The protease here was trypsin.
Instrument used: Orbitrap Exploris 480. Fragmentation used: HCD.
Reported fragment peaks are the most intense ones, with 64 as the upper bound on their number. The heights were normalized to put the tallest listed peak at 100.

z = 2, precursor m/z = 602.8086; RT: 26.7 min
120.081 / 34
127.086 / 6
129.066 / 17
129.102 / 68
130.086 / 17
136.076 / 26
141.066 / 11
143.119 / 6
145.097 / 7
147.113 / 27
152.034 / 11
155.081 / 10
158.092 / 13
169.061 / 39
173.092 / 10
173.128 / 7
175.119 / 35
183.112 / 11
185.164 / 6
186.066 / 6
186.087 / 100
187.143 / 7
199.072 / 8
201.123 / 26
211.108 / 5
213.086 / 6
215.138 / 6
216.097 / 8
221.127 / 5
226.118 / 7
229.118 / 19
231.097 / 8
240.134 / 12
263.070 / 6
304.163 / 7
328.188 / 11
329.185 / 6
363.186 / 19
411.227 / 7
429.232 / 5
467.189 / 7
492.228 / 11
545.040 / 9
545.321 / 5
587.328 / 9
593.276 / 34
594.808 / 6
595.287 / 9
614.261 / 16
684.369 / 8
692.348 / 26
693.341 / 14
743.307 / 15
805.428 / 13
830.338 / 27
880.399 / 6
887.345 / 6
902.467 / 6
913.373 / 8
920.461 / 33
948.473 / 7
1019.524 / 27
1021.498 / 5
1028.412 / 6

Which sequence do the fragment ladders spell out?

The 2+ precursor ion, m/z 602.8086, has neutral mass 1203.603 Da.

y series, read from the C-terminus, beginning at water plus a proton (19.018):
y1 147.113: +128.095 = K
y3 363.186: +216.073 = a gap (could be D + T, or E + S, in either order)
y4 492.228: +129.042 = E
y5 593.276: +101.048 = T
y6 692.348: +99.072 = V
y7 805.428: +113.080 = L/I
y8 920.461: +115.033 = D
y9 1019.524: +99.063 = V
Last y -> MH+ (whole peptide): 185.09 = a gap (could be A + N, or G + Q, in either order)

These steps get as far as <gap 185.09>VDLVTE<gap 216.073>K, leaving the gaps open. L = Leu or Ile.

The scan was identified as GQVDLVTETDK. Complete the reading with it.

The gap of 185.09 is GQ, calculated 185.080.
The gap of 216.073 is TD, calculated 216.075.
The whole peptide comes to 1203.598 Da, against 1203.603 measured.

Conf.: secure
Explained peaks:
129.102	y(1)-H2O
130.086	y(1)-NH3
147.113	y(1)
158.092	a(2)
169.061	b(2)-NH3
186.087	b(2)
328.188	int VDL
363.186	y(3)
429.232	int DLVT
492.228	y(4)
593.276	y(5)
692.348	y(6)
805.428	y(7)
920.461	y(8)
1019.524	y(9)